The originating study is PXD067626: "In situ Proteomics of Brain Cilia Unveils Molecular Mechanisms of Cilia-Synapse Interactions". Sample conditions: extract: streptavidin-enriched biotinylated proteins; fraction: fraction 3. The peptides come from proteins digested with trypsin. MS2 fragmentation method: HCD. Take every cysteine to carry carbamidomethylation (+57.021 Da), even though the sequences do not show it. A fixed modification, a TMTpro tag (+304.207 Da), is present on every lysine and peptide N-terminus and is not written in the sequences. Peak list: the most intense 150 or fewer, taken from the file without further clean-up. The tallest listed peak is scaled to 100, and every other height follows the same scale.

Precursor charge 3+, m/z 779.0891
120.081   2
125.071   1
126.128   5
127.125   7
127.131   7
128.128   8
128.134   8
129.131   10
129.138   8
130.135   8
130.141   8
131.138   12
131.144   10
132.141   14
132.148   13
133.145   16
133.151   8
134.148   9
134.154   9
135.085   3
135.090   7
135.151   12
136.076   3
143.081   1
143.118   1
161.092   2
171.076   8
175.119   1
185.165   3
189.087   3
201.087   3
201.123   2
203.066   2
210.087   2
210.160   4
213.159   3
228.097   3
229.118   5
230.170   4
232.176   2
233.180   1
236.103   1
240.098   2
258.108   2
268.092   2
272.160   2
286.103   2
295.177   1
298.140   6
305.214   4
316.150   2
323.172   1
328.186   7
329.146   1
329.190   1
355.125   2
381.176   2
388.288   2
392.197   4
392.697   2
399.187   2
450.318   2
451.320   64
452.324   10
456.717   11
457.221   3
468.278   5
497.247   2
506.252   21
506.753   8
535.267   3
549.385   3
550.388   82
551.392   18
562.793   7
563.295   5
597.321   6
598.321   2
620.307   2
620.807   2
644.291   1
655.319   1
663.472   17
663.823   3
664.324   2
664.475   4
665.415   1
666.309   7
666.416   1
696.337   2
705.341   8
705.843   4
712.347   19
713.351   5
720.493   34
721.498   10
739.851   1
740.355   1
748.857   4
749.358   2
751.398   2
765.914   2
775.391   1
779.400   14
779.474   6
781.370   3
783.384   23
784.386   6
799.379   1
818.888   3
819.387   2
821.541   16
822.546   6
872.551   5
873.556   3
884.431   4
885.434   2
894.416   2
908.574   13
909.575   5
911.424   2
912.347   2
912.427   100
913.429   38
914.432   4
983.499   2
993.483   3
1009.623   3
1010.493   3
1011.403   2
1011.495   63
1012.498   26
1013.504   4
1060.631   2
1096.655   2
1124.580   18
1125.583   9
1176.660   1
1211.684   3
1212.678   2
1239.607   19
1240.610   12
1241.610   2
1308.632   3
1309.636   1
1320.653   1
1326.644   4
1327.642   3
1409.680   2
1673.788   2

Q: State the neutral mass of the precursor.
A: Using (m/z − 1.00728) × 3, the mass is 2334.245 Da.

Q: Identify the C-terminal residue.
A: Lysine (K).

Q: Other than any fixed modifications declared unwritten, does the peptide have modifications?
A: No.

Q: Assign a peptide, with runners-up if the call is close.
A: YEDAEVLDSTSTGIVK (99%)

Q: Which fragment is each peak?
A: 451.32 is y1 | 550.39 is y2 | 663.47 is y3 | 720.49 is y4 | 821.54 is y5 | 908.57 is y6 | 1009.62 is y7 | 1096.66 is y8 | 1211.68 is y9 | 468.28 is b1 | 597.32 is b2 | 712.35 is b3 | 783.38 is b4 | 912.43 is b5 | 1011.50 is b6 | 1124.58 is b7 | 1239.61 is b8 | 1326.64 is b9 | 894.42 is b5-H2O | 993.48 is b6-H2O | 1308.63 is b9-H2O | 1409.68 is b10-H2O | 884.43 is a5 | 983.50 is a6 | 161.09 is int ST-CO | 171.08 is int ST-H2O | 185.17 is int VL-CO | 189.09 is int ST | 201.09 is int AE | 201.12 is int EV-CO | 203.07 is int DS | 213.16 is int VL | 229.12 is int EV | 272.16 is int TGI | 298.14 is int LDS-H2O | 316.15 is int LDS | 328.19 is int VLD | 136.08 is imm(Y) | 305.21 is intact tag | 126.13 is reporter | 127.13 is reporter | 127.13 is reporter | 128.13 is reporter | 128.13 is reporter | 129.13 is reporter | 129.14 is reporter | 130.14 is reporter | 130.14 is reporter | 131.14 is reporter | 131.14 is reporter | 132.14 is reporter | 132.15 is reporter | 133.15 is reporter | 133.15 is reporter | 134.15 is reporter | 134.15 is reporter | 135.15 is reporter | 329.19 is int VLD M+1 | 452.32 is y1 M+1 | 551.39 is y2 M+1 | 598.32 is b2 M+1 | 664.48 is y3 M+1 | 713.35 is b3 M+1 | 721.50 is y4 M+1 | 784.39 is b4 M+1 | 822.55 is y5 M+1 | 885.43 is a5 M+1 | 909.58 is y6 M+1 | 913.43 is b5 M+1 | 914.43 is b5 M+2 | 1012.50 is b6 M+1 | 1013.50 is b6 M+2 | 1125.58 is b7 M+1 | 1212.68 is y9 M+1 | 1240.61 is b8 M+1 | 1241.61 is b8 M+2 | 1309.64 is b9-H2O M+1 | 1327.64 is b9 M+1